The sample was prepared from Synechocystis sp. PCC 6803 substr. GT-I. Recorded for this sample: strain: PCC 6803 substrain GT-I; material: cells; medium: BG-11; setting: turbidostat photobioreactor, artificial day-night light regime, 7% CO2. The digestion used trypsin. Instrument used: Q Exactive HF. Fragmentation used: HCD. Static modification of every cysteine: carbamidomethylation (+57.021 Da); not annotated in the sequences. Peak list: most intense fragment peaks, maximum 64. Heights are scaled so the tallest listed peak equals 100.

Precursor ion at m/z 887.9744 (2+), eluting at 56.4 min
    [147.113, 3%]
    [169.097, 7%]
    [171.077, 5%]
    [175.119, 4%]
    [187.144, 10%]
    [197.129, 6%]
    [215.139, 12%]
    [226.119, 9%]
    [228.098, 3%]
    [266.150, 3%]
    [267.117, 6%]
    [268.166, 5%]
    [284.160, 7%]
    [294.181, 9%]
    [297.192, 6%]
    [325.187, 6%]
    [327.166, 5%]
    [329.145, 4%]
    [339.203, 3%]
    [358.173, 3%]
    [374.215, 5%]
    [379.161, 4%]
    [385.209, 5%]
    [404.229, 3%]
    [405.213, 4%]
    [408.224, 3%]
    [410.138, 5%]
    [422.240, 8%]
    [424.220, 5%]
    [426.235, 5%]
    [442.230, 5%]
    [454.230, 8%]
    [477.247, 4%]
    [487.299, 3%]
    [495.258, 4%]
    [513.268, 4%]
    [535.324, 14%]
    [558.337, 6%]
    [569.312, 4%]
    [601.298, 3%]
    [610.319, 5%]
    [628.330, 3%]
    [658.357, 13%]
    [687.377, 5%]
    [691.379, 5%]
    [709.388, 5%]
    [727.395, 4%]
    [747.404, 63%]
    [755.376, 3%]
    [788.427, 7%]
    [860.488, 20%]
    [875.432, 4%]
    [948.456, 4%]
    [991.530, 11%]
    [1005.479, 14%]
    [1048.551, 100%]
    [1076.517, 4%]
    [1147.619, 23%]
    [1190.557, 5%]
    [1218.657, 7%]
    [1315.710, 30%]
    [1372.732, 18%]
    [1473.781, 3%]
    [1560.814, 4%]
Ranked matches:
1. LTSTGPAVGMLPDLQFK | 99%
Calculated mass: 1773.9335 Da | Share of listed intensity explained: 76% | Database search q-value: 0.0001 | Protein: histidine kinase (slr1983, P74139) | Organism: Synechocystis sp. | Measured neutral mass: 1773.934 Da
Explained peaks: y9 1048.551 | y6 747.404 | y12 1315.710 | y10 1147.619 | y7 860.488 | y13 1372.732 | y4 535.324 | y12 2+ 658.357 | b2 215.139 | y8 991.530 | a2 187.144 | y2 294.181 | internal GPA 226.119 | y3 422.240 | internal PDLQ 454.230 | y11 1218.657 | b3-H2O 284.160 | internal PA 169.097 | internal GPAV 325.187 | b2-H2O 197.129 | internal PAV 268.166 | b7-H2O 610.319 | internal TGPA 327.166 | b8-H2O 709.388 | b5-H2O 442.230 | b4-H2O 385.209 | internal PAVGML 569.312 | y15 1560.814 | b8 727.395 | y3-NH3 405.213 | y3-H2O 404.229 | b7 628.330 | y1 147.113 | y14 1473.781 | internal PDLQF 601.298